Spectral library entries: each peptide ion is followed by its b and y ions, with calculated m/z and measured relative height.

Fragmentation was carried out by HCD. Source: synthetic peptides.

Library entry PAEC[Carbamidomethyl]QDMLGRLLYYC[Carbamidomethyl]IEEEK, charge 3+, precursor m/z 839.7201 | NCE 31
147.113 332 y1
169.097 999 b2
276.155 447 y2
298.140 587 b3
405.198 255 y3
458.170 188 b4
485.713 10 y7^2+
534.241 289 y4
579.755 264 b10^2+
586.229 78 b5
636.297 266 b11^2+
647.325 136 y5
692.839 252 b12^2+
701.256 234 b6
758.379 18 y11^2+
774.371 230 b13^2+
786.890 294 y12^2+
807.355 279 y6
832.296 63 b7
843.432 160 y13^2+
855.903 118 b14^2+
908.952 390 y14^2+
935.918 81 b15^2+
945.380 45 b8
966.466 347 y15^2+
970.419 291 y7
992.460 14 b16^2+
1030.495 265 y16^2+
1056.981 63 b17^2+
1110.510 521 y17^2+
1121.502 55 b18^2+
1133.482 296 y8
1158.503 31 b10
1175.032 760 y18^2+
1210.550 682 y19^2+
1246.566 81 y9
1271.587 16 b11
1359.650 34 y10
1384.671 73 b12
1547.734 49 b13

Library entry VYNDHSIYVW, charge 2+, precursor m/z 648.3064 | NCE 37
205.097 999 y1
263.139 101 b2
304.166 205 y2
358.654 33 b6^2+
492.209 55 b4
629.268 318 b5
716.300 799 b6
829.384 563 b7
992.447 355 b8
1091.516 51 b9

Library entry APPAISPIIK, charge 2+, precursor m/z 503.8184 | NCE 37
147.113 999 y1
169.097 794 b2
260.197 634 y2
266.150 149 b3
419.773 320 y8^2+
468.300 161 y9^2+
470.334 506 y4
557.366 315 y5
670.450 312 y6
741.487 482 y7
838.540 772 y8

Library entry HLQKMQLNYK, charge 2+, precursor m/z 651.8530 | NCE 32
147.113 168 y1
251.150 999 b2
310.176 231 y2
379.209 105 b3
424.219 164 y3
440.247 26 b7^2+
462.752 21 y7^2+
497.269 47 b8^2+
507.304 50 b4
526.781 14 y8^2+
537.303 106 y4
578.800 78 b9^2+
583.324 141 y9^2+
638.344 43 b5
665.362 85 y5
766.403 77 b6
796.402 224 y6
879.487 94 b7
924.497 277 y7
993.530 106 b8
1052.556 492 y8
1156.593 32 b9
1165.640 220 y9

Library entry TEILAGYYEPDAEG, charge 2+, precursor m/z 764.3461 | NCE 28
205.082 118 y2
231.098 320 b2
276.119 60 y3
344.182 352 b3
457.266 112 b4
488.199 999 y5
528.303 87 b5
585.324 112 b6
617.241 91 y6
748.388 205 b7
780.305 64 y7
911.451 111 b8
1000.389 37 y9
1040.494 195 b9
1252.573 42 b11
1323.610 41 b12

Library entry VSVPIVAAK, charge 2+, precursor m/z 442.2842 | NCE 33
147.113 62 y1
187.108 255 b2
218.150 69 y2
289.187 221 y3
299.700 281 y6^2+
349.234 21 y7^2+
383.229 7 b4
388.255 300 y4
496.313 13 b5
501.340 107 y5
598.392 999 y6
697.461 132 y7
784.493 222 y8

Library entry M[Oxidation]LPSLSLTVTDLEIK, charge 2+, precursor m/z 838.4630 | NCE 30
147.113 69 y1
260.197 106 y2
261.127 430 b2
358.180 66 b3
389.239 49 y3
445.212 66 b4
502.324 97 y4
558.296 20 b5
617.350 68 y5
645.328 20 b6
708.403 870 y13^2+
718.398 200 y6
758.412 18 b7
817.467 187 y7
859.459 44 b8
918.514 390 y8
1031.598 252 y9
1118.630 529 y10
1231.714 169 y11
1318.746 172 y12
1415.799 999 y13

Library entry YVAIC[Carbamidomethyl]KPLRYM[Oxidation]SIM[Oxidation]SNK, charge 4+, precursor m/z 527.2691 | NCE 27
147.113 15 y1
261.156 3 y2
263.139 96 b2
334.176 15 b3
348.188 4 y3
368.197 2 b6^2+
447.260 2 b4
457.897 11 y11^3+
495.223 15 y4
500.256 4 b12^3+
500.595 2 y12^3+
553.939 79 y13^3+
581.273 2 y9^2+
591.633 67 y14^3+
607.291 2 b5
608.307 2 y5
615.312 999 y15^3+
615.974 410 b15^3+
637.815 4 y10^2+
648.335 235 y16^3+
686.342 153 y11^2+
695.339 5 y6
706.365 2 b11^2+
749.881 5 b12^2+
750.389 43 y12^2+
806.423 5 b13^2+
830.404 74 y13^2+
879.941 2 b14^2+
886.946 7 y14^2+